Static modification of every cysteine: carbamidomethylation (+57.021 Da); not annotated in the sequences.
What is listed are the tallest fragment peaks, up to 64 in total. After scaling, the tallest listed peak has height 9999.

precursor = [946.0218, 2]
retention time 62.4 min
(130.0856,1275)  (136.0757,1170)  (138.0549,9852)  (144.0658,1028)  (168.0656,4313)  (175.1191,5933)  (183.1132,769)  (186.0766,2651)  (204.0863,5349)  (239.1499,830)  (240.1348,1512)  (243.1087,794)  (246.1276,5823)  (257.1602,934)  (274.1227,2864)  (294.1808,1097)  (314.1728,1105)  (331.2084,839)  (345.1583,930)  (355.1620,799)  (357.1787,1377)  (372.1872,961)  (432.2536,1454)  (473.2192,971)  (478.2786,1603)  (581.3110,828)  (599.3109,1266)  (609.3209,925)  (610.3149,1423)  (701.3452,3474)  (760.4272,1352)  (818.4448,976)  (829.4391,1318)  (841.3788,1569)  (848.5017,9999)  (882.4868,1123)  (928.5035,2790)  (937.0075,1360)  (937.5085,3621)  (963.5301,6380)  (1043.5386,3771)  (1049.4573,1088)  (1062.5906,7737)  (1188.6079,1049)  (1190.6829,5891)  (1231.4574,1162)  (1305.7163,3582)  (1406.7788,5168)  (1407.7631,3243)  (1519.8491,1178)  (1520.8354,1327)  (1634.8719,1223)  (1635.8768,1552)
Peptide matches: {"KQDLTDKVDGFLVTGVR": 0.99}
Modified residues: none
Chemical formula: C83H139N23O27
Monoisotopic mass: 1890.0211 Da
Error: +4.2 ppm
Backbone bonds with an ion: 11 of 16
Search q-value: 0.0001
Source protein: C1q domain-containing protein (DPMN_192709, A0A9D4BFD0)
Protein positions: 108-124
Organism: Dreissena polymorpha
Order not fixed by the main ion series: K1-Q2, G10-V13, G15-V16
Labelled peaks: {"175.1191": "y(1)", "239.1499": "b(2)-H2O", "240.1348": "b(2)-NH3", "257.1602": "b(2)", "331.2084": "y(3)", "355.1620": "b(3)-NH3", "357.1787": "int QDL", "372.1872": "b(3)", "432.2536": "y(4)", "701.3452": "b(6)", "760.4272": "y(14)^2", "829.4391": "b(7)", "848.5017": "y(8)", "928.5035": "b(8)", "937.0075": "parent-H2O^2", "937.5085": "parent-NH3^2", "963.5301": "y(9)", "1043.5386": "b(9)", "1062.5906": "y(10)", "1190.6829": "y(11)", "1305.7163": "y(12)", "1406.7788": "y(13)", "1519.8491": "y(14)", "1634.8719": "y(15)", "1635.8768": "y(15) iso1"}

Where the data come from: Origin (species): Dreissena polymorpha. The enzyme used for digestion was trypsin. Instrument for these spectra: Q Exactive HF.